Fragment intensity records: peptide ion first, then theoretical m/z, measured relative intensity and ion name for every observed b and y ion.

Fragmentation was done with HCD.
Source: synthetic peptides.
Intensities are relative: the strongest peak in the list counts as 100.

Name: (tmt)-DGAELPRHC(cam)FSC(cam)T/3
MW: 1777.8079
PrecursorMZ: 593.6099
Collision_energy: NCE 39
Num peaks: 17
120.066 25 y1
280.096 22 y2
345.197 27 b1
367.128 2 y3
402.219 13 b2
473.256 43 b3
484.772 65 b7^2
514.197 3 y4
553.301 60 b8^2
602.298 100 b4
633.317 36 b9^2
706.851 9 b10^2
715.382 29 b5
750.367 9 b11^2
812.435 2 b6
968.536 2 b7
1064.440 4 y8

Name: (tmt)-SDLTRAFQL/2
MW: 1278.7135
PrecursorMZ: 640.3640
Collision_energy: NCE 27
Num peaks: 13
260.160 16 y2
317.202 16 b1
401.735 29 b5^2
407.229 6 y3
432.229 100 b2
437.253 10 b6^2
510.787 12 b7^2
545.313 14 b3
574.817 84 b8^2
646.361 10 b4
735.415 8 y6
848.499 57 y7
963.526 10 y8

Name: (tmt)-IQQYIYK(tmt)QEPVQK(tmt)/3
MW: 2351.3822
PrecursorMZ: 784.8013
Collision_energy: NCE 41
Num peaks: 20
343.254 67 b1
376.276 75 y1
471.313 47 b2
504.334 45 y2
599.371 56 b3
603.403 11 y3
657.911 6 y7^2
698.424 21 b7^2
700.456 100 y4
739.443 10 y8^2
762.435 78 b4
795.985 3 y9^2
826.974 19 b9^2
829.498 17 y5
875.519 40 b5
877.516 7 y10^2
941.546 6 y11^2
957.557 10 y6
1005.575 5 y12^2
1038.582 17 b6

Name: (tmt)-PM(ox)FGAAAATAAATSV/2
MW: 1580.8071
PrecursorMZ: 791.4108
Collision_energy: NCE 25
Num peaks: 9
205.118 27 y2
306.166 45 y3
749.385 36 b5
891.460 55 b7
962.497 64 b8
1063.544 55 b9
1134.582 55 b10
1205.619 100 b11
1276.656 55 b12

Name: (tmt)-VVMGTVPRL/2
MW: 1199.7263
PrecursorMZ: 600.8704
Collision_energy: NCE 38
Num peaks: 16
132.102 2 y1
288.203 3 y2
329.239 100 b1
385.256 28 y3
428.307 50 b2
484.324 8 y4
535.323 33 b8^2
559.348 21 b3
585.372 4 y5
616.369 23 b4
642.393 22 y6
717.417 78 b5
773.434 34 y7
816.485 43 b6
872.502 59 y8
913.538 3 b7

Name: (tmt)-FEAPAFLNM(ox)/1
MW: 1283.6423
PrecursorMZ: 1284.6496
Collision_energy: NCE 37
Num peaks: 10
166.053 2 y1
280.096 4 y2
377.239 25 b1
506.281 100 b2
577.318 62 b3
674.371 15 b4
745.408 29 b5
892.477 19 b6
1005.561 7 b7
1119.604 2 b8

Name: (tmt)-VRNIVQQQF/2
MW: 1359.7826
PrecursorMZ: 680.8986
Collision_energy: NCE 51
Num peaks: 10
166.086 100 y1
329.239 96 b1
356.737 48 b4^2
406.271 17 b5^2
470.301 13 b6^2
485.340 61 b2
599.383 91 b3
712.467 57 b4
811.535 39 b5
939.594 22 b6

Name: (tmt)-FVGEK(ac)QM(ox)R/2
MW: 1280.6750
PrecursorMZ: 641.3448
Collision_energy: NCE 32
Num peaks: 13
175.119 54 y1
322.154 5 y2
377.239 100 b1
416.742 28 b5^2
476.307 67 b2
533.328 20 b3
554.289 15 b7^2
620.318 43 y4
662.371 90 b4
806.383 30 y6
832.477 56 b5
905.451 32 y7
960.535 41 b6

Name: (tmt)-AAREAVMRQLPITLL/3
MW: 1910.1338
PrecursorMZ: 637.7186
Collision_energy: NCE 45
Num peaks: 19
132.102 29 y1
245.186 23 y2
264.676 29 b3^2
301.207 25 b1
329.198 17 b4^2
364.716 8 b5^2
414.250 21 b6^2
479.771 29 b7^2
557.821 100 b8^2
621.851 19 b9^2
657.388 12 b4
678.393 8 b10^2
692.405 6 y12^2
726.919 12 b11^2
770.456 8 y13^2
783.461 12 b12^2
827.494 6 b6
958.534 10 b7
1114.635 4 b8

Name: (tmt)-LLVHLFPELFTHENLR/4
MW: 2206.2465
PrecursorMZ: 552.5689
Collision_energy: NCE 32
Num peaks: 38
175.119 4 y1
288.203 1 y2
334.677 16 y5^2
343.254 3 b1
346.736 100 b4^2
385.201 11 y6^2
402.246 9 y3
403.279 44 b5^2
419.219 9 y10^3
456.338 15 b2
458.735 5 y7^2
468.242 1 y11^3
476.813 22 b6^2
515.277 12 y8^2
525.339 1 b7^2
531.289 24 y4
551.623 8 y13^3
555.407 66 b3
559.662 1 b12^3
579.799 5 y9^2
589.860 23 b8^2
602.677 1 b13^3
628.325 88 y10^2
640.691 1 b14^3
646.402 15 b9^2
668.347 25 y5
692.466 20 b4
701.859 40 y11^2
719.937 5 b10^2
758.401 9 y12^2
769.395 22 y6
805.550 6 b5
826.931 1 y13^2
916.464 16 y7
952.618 10 b6
1029.548 8 y8
1158.590 4 y9
1255.643 4 y10

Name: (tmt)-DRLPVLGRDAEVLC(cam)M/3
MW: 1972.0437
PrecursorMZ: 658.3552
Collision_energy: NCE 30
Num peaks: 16
150.058 24 y1
251.153 13 b2^2
307.695 5 b3^2
310.089 82 y2
345.197 4 b1
356.221 3 b4^2
405.755 3 b5^2
423.173 10 y3
462.297 5 b6^2
568.859 5 b8^2
626.372 43 b9^2
722.321 4 y6
726.412 45 b11^2
775.946 54 b12^2
832.488 100 b13^2
912.504 9 b14^2

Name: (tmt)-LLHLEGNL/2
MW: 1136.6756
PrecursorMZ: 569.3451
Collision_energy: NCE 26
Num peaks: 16
246.145 7 y2
303.166 6 y3
343.254 4 b1
353.744 20 b4^2
418.266 69 b5^2
432.209 8 y4
446.776 40 b6^2
456.338 20 b2
503.798 100 b7^2
545.293 6 y5
593.397 55 b3
682.352 3 y6
706.481 33 b4
795.436 3 y7
835.524 17 b5
892.545 10 b6

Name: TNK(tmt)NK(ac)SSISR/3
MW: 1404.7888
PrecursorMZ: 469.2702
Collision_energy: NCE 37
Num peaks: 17
175.119 22 y1
216.098 13 b2
262.151 13 y2
287.182 6 b3^2
344.203 1 b4^2
360.206 3 y6^2
375.235 11 y3
429.256 8 b5^2
462.267 42 y4
549.299 100 y5
573.356 10 b3
595.856 37 y8^2
616.346 1 b9^2
652.878 7 y9^2
687.399 21 b4
719.405 15 y6
833.448 13 y7

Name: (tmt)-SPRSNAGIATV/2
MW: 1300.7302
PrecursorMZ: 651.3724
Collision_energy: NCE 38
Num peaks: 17
118.086 8 y1
219.134 51 y2
290.171 5 y3
317.202 23 b1
386.219 10 b5^2
421.738 6 b6^2
450.248 40 b7^2
506.790 69 b8^2
542.309 100 b9^2
592.833 56 b10^2
657.388 2 b4
771.431 3 b5
842.468 3 b6
899.490 19 b7
985.543 23 y10
1012.574 14 b8
1083.611 15 b9